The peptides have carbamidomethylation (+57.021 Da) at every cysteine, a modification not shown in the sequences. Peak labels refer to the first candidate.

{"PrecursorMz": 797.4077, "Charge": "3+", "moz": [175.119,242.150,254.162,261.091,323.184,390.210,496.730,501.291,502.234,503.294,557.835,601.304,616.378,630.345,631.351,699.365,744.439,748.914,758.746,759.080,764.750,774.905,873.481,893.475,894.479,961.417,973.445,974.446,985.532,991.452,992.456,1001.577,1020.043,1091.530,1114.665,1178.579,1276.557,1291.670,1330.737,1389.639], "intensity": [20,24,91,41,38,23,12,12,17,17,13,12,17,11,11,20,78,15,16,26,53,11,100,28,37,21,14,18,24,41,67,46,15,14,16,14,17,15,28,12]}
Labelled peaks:
175.12  y1
242.15  int GAI
254.16  b2
323.18  b3-H3PO4
390.21  y4
501.29  y10++
503.29  y5
557.84  y11++
616.38  y6
744.44  y8
764.75  p-H3PO4+++
774.91  b14-H3PO4++
873.48  y9
961.42  b8
985.53  y19++
1001.58  y10
1020.04  y20-H3PO4++
1114.67  y11
1178.58  b11-H3PO4
1276.56  b11
1291.67  b12-H3PO4
1330.74  y13
1389.64  b12
Best match: RPS(ph)PLSENVSELKEGAILGTGR (confidence 95%)
Modifications: phosphorylation on S3
Monoisotopic mass: 2389.2003 Da
Precursor error: +0.4 ppm
Share of listed intensity explained: 64%
Neutral mass: 2389.201 Da
Residues whose order the peaks leave open: R1-P2, P4-N8, S10-E11, G15-A16, G19-G21

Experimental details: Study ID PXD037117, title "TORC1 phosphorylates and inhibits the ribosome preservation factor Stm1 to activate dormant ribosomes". Species listed for the study: Saccharomyces cerevisiae and Homo sapiens. Recorded for this sample: extract: phosphopeptides (Fe(III)-IMAC enrichment). The peptides were measured on Orbitrap Fusion Lumos.